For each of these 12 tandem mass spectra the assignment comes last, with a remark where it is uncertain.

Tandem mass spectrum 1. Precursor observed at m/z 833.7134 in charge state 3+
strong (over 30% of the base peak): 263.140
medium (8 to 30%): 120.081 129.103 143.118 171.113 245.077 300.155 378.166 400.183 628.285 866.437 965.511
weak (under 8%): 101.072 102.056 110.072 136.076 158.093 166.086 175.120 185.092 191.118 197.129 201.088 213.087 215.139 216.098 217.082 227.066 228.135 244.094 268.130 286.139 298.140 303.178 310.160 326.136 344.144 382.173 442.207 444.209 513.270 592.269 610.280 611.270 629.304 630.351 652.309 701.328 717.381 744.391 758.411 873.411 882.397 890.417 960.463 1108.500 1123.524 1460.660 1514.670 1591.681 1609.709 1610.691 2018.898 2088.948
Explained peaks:
m/z 166.086: y1 +F
m/z 263.140: y2 +P
m/z 378.166: y3 +D
m/z 245.077: b2 +ED
m/z 344.144: b3 +V
m/z 882.397: b9
m/z 1609.709: b14
m/z 227.066: b2-H2O
m/z 326.136: b3-H2O
m/z 1460.660: b13-H2O
m/z 102.056: a1
m/z 217.082: a2
m/z 143.118: int. VA-CO
m/z 171.113: int. VA
m/z 185.092: int. PS
m/z 213.087: int. DP
m/z 216.098: int. TN
m/z 228.135: int. NI
m/z 286.139: int. DVA
m/z 400.183: int. PSTN
m/z 444.209: int. TNID
m/z 513.270: int. PSTNI
m/z 101.072: imm(Q)
m/z 110.072: imm(H)
m/z 120.081: imm(F)
Top hit: EDVASGSVHQGK[Biotin]GMPSTNIDPF [0.40]

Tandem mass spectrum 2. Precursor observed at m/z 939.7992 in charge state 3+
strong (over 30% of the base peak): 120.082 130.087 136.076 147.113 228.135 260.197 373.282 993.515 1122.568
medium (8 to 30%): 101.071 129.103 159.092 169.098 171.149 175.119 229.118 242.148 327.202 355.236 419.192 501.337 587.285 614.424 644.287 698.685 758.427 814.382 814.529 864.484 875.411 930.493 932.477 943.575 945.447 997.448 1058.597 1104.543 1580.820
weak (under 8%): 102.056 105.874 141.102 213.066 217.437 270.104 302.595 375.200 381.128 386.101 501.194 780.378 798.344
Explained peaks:
m/z 147.113: y1 +K
m/z 260.197: y2 +I
m/z 373.282: y3 +L
m/z 501.337: y4 +Q
m/z 614.424: y5 +I
m/z 814.529: y7 +SL
m/z 943.575: y8 +E
m/z 1058.597: y9 +D
m/z 1580.820: y13
m/z 228.135: b2 +IN
m/z 327.202: b3 +V
m/z 814.382: b7
m/z 129.103: y1-H2O
m/z 130.087: y1-NH3
m/z 993.515: y18-H2O++
m/z 141.102: int. PA-CO
m/z 169.098: int. PA
m/z 242.148: int. IQ
m/z 355.236: int. LIQ
m/z 587.285: int. PSPAAY
m/z 101.071: imm(Q)
m/z 102.056: imm(E)
m/z 136.076: imm(Y)
m/z 159.092: imm(W)
Top hit: INVN[Deamidated]GEWPSPAAYTEEDESLIQLIK [0.90]

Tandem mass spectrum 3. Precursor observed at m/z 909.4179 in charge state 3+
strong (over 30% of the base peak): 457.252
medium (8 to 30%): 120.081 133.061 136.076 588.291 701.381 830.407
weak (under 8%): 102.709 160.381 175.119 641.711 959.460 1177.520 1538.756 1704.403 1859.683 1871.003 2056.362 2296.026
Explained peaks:
m/z 175.119: y1 +R
m/z 457.252: y4 +PGQ
m/z 588.291: y5 +M
m/z 701.381: y6 +I
m/z 830.407: y7 +E
m/z 959.460: y8 +E
m/z 1177.520: y10 +SM
m/z 120.081: imm(F)
Top hit: TTVN[Deamidated]GEPC[Carbamidomethyl]LTFISQSMEEIMPGQR [0.85]

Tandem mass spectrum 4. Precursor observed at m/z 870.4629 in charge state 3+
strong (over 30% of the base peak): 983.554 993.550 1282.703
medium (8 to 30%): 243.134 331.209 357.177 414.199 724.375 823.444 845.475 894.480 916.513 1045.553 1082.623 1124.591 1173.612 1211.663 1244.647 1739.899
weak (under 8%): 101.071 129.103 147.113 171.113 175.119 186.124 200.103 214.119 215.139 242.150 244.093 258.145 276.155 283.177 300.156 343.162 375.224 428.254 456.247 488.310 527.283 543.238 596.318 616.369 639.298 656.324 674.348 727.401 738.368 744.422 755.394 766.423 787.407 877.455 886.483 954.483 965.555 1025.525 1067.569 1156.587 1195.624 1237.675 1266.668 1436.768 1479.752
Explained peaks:
m/z 147.113: y1 +K
m/z 276.155: y2 +E
m/z 375.224: y3 +V
m/z 488.310: y4 +L
m/z 616.369: y5 +Q
m/z 744.422: y6 +Q
m/z 845.475: y7 +T
m/z 916.513: y8 +A
m/z 1045.553: y9 +E
m/z 1173.612: y10 +Q
m/z 1244.647: y11 +A
m/z 171.113: b2 +VA
m/z 766.423: b7
m/z 894.480: b8 +Q
m/z 993.550: b9 +V
m/z 1124.591: b10 +M
m/z 1237.675: b11 +L
m/z 1436.768: b13 +QA
m/z 129.103: y1-H2O
m/z 258.145: y2-H2O
m/z 727.401: y6-NH3
m/z 1156.587: y10-NH3
m/z 877.455: b8-NH3
m/z 965.555: a9
m/z 596.318: int. PK[Carbamidomethyl]NAQ
m/z 724.375: int. PK[Carbamidomethyl]NAQQ
m/z 101.071: imm(Q)
Top hit: VAPK[Carbamidomethyl]NAQQVMLQAQEATQQLVEK [0.65]

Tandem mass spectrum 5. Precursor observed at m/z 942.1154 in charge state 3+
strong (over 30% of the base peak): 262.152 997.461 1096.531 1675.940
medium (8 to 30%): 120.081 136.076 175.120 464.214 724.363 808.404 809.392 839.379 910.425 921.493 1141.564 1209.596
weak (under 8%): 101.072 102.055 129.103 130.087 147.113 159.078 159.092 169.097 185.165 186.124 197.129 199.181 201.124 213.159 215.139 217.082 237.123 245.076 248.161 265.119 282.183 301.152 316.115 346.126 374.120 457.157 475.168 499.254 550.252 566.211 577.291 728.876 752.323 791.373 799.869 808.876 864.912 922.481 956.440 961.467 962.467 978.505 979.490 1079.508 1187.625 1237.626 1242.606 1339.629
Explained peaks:
m/z 175.120: y1 +R
m/z 262.152: y2 +S
m/z 464.214: y4 +SD
m/z 577.291: y5 +I
m/z 724.363: y6 +F
m/z 839.379: y7 +D
m/z 910.425: y8 +A
m/z 997.461: y9 +S
m/z 1096.531: y10 +V
m/z 1209.596: y11 +L
m/z 265.119: b2 +TY
m/z 808.404: b6
m/z 921.493: b7 +L
m/z 978.505: b8 +G
m/z 1141.564: b9 +Y
m/z 1242.606: b10 +T
m/z 864.912: b14++
m/z 1079.508: y10-NH3
m/z 791.373: b6-NH3
m/z 961.467: b8-NH3
m/z 1339.629: b11-H2O
m/z 799.869: b13-NH3++
m/z 237.123: a2
m/z 159.078: int. SA
m/z 185.165: int. LV-CO
m/z 201.124: int. IS
m/z 213.159: int. LV
m/z 217.082: int. TD
m/z 245.076: int. DE
m/z 346.126: int. TDE
m/z 374.120: int. DEE
m/z 475.168: int. TDEE
m/z 102.055: imm(E)
m/z 120.081: imm(F)
m/z 136.076: imm(Y)
Top hit: TYMK[Carbamidomethyl]NILGYTDEELVSADFISDSR [0.65] / TYM[Carbamidomethyl]KNILGYTDEELVSADFISDSR [0.10]

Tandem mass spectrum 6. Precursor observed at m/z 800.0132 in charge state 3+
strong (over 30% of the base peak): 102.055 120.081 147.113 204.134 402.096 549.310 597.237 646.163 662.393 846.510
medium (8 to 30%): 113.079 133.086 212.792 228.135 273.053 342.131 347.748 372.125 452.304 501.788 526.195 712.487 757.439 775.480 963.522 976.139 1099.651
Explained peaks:
m/z 147.113: y1 +K
m/z 204.134: y2 +G
m/z 549.310: y5 +TML
m/z 662.393: y6 +L
m/z 775.480: y7 +L
m/z 846.510: y8 +A
m/z 102.055: imm(E)
Top hit: C[Carbamidomethyl]EEEDVEMDDEAVALLTMLGK via the M+1 peak [0.90]

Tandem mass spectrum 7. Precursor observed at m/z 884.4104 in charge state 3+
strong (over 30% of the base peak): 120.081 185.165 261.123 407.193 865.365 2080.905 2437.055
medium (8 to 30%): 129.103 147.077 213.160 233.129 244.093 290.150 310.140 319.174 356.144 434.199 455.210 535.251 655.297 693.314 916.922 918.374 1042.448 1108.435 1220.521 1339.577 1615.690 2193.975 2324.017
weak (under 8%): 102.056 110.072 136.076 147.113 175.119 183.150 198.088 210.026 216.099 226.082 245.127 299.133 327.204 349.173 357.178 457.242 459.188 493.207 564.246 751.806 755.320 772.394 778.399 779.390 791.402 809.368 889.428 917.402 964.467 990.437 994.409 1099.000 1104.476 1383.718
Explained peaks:
m/z 175.119: y1 +R
m/z 319.174: y3 +GS
m/z 434.199: y4 +N[Deamidated]
m/z 535.251: y5 +T
m/z 693.314: y7 +SA
m/z 865.365: y9 +GD
m/z 994.409: y10 +E
m/z 290.150: b3 +AAF
m/z 245.127: y2-NH3
m/z 772.394: b9-H2O
m/z 356.144: int. PEE
m/z 455.210: int. PEEV
m/z 655.297: int. PEEVEA
m/z 102.056: imm(E)
m/z 120.081: imm(F)
Top hit: AAFLSGTAAPEEVEAVNEGDSATN[Deamidated]GSR [0.90]

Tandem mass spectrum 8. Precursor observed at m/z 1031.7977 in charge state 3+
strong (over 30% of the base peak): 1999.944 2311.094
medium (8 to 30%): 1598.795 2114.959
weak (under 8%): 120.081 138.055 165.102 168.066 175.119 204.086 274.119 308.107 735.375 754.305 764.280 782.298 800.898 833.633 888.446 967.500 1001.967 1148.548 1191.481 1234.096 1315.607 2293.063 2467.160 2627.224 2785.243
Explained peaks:
m/z 175.119: y1 +R
m/z 735.375: y14++
m/z 1598.795: y15 +E
m/z 1999.944: y20
m/z 2114.959: y21 +N[Deamidated]
m/z 2311.094: y23 +PV
m/z 2467.160: y25 +GV
m/z 1234.096: y25++
m/z 2627.224: y26 +C[Carbamidomethyl]
m/z 308.107: b2 +FC[Carbamidomethyl]
m/z 782.298: b7
m/z 2293.063: y23-H2O
m/z 764.280: b7-H2O
m/z 754.305: a7
m/z 120.081: imm(F)
Top hit: FC[Carbamidomethyl]GTC[Carbamidomethyl]GVPVN[Deamidated]GASADERGEGAENVNAPTVR via the M+1 peak [0.90]

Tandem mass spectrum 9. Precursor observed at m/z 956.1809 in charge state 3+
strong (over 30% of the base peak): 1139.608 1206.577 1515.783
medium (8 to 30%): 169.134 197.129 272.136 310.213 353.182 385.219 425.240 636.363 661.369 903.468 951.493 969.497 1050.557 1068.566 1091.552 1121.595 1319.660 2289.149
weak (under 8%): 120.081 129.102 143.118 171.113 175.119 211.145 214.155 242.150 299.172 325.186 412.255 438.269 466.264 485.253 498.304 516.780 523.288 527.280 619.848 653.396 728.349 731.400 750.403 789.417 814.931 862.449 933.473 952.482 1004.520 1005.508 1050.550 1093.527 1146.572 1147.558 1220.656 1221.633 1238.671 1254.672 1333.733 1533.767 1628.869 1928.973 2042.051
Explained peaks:
m/z 175.119: y1 +R
m/z 272.136: y2 +D[Dehydrated]
m/z 385.219: y3 +L
m/z 498.304: y4 +L
m/z 661.369: y5 +Y
m/z 789.417: y6 +Q
m/z 903.468: y7 +N
m/z 1004.520: y8 +T
m/z 1091.552: y9 +S
m/z 1206.577: y10 +D
m/z 1319.660: y11 +I
m/z 1515.783: y13 +PV
m/z 1628.869: y14 +L
m/z 814.931: y14++
m/z 242.150: b2 +QI
m/z 412.255: b4 +LG
m/z 653.396: b6 +QL
m/z 969.497: b10
m/z 1068.566: b11 +V
m/z 1139.608: b12 +A
m/z 1238.671: b13 +V
m/z 523.288: b5-NH3
m/z 636.363: b6-NH3
m/z 750.403: b7-H2O
m/z 951.493: b10-H2O
m/z 952.482: b10-NH3
m/z 1050.557: b11-H2O
m/z 1121.595: b12-H2O
m/z 1220.656: b13-H2O
m/z 1221.633: b13-NH3
m/z 1333.733: b14-H2O
m/z 214.155: a2
m/z 143.118: int. LG-CO
m/z 169.134: int. PV-CO
m/z 171.113: int. LG
m/z 197.129: int. PV
m/z 211.145: int. LP
m/z 299.172: int. LGQ
m/z 310.213: int. VLP
m/z 425.240: int. PVID
Top hit: QILGQLDGGSVAVLPVIDSTNQYLLD[Dehydrated]R [0.90]

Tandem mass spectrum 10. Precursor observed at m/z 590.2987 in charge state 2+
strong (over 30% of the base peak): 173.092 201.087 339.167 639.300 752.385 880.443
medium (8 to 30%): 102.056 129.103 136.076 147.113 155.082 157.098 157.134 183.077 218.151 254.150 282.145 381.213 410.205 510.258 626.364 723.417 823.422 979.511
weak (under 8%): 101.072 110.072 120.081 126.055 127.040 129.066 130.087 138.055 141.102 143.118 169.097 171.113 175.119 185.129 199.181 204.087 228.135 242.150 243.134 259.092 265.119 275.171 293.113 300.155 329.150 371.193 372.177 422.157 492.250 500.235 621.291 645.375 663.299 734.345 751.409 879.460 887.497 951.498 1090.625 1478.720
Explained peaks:
m/z 147.113: y1 +K
m/z 218.151: y2 +A
m/z 381.213: y3 +Y
m/z 510.258: y4 +E
m/z 639.300: y5 +Q[Deamidated]
m/z 752.385: y6 +L
m/z 823.422: y7 +A
m/z 880.443: y8 +G
m/z 979.511: y9 +V
m/z 201.087: b2 +EA
m/z 300.155: b3 +V
m/z 129.103: y1-H2O
m/z 130.087: y1-NH3
m/z 492.250: y4-H2O
m/z 621.291: y5-H2O
m/z 183.077: b2-H2O
m/z 282.145: b3-H2O
m/z 339.167: b4-H2O
m/z 410.205: b5-H2O
m/z 102.056: a1
m/z 173.092: a2
m/z 101.072: int. GA-CO
m/z 129.066: int. GA
m/z 143.118: int. AV-CO
m/z 157.098: int. VG
m/z 157.134: int. AL-CO
m/z 171.113: int. AV
m/z 185.129: int. AL
m/z 228.135: int. AVG
m/z 242.150: int. GAL
m/z 243.134: int. LQ[Deamidated]
m/z 259.092: int. Q[Deamidated]E
m/z 265.119: int. EY-CO
m/z 293.113: int. EY
m/z 371.193: int. GALQ[Deamidated]
m/z 372.177: int. LQ[Deamidated]E
m/z 422.157: int. Q[Deamidated]EY
m/z 136.076: imm(Y)
Top hit: EAVGALQ[Deamidated]EYAK [0.99]

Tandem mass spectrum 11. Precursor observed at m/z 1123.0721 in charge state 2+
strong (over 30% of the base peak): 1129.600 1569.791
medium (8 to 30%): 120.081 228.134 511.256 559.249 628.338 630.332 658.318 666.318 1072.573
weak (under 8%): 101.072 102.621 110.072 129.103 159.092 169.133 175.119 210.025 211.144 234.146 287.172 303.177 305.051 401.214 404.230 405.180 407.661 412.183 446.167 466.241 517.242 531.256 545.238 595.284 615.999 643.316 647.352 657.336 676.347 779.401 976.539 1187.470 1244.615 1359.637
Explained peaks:
m/z 175.119: y1 +R
m/z 466.241: y3 +QY
m/z 595.284: y4 +E
m/z 666.318: y5 +A
m/z 779.401: y6 +L
m/z 1072.573: y9 +PPV
m/z 1129.600: y10 +G
m/z 1244.615: y11 +D
m/z 1359.637: y12 +D
m/z 1569.791: y14 +PI
m/z 545.238: b6-NH3
m/z 657.336: b7-H2O
m/z 658.318: b7-NH3
m/z 211.144: int. IP
m/z 101.072: imm(Q)
m/z 120.081: imm(F)
Top hit: VFNGSGIPIDDGPPVLAEQYR via the M+1 peak [0.98]

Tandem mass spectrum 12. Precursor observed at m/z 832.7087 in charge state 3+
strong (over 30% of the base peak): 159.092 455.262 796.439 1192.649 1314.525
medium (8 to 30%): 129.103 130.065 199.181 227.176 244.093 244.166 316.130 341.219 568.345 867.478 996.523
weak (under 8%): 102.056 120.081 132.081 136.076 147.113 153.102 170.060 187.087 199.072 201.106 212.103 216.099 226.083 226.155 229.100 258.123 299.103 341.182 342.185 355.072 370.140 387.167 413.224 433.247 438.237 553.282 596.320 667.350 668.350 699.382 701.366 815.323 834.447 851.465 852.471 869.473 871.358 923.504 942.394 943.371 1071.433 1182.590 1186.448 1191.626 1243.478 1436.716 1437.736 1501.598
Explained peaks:
m/z 147.113: y1 +K
m/z 244.166: y2 +P
m/z 455.262: y4 +PN
m/z 568.345: y5 +I
m/z 699.382: y6 +M
m/z 796.439: y7 +P
m/z 867.478: y8 +A
m/z 996.523: y9 +E
m/z 1182.590: y10 +W
m/z 226.155: b2 +KP
m/z 341.182: b3 +D
m/z 871.358: b7
m/z 942.394: b8 +A
m/z 1071.433: b9 +E
m/z 1186.448: b10 +D
m/z 1243.478: b11 +G
m/z 1314.525: b12 +A
m/z 815.323: b14++ +WE
m/z 129.103: y1-H2O
m/z 438.237: y4-NH3
m/z 201.106: int. PM-CO
m/z 212.103: int. PN
m/z 229.100: int. PM
m/z 244.093: int. DGA
m/z 258.123: int. AW
m/z 316.130: int. WE
m/z 342.185: int. PMI
m/z 387.167: int. AWE
m/z 413.224: int. APMI
m/z 553.282: int. PMIPN
m/z 102.056: imm(E)
m/z 159.092: imm(W)
Top hit: KPDDWNDAEDGAWEAPMIPNPK [0.75]

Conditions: Sample species: Trypanosoma brucei. The digesting enzyme was trypsin. The instrument used was Q Exactive. Note that fragments of known charge are reported as if singly charged.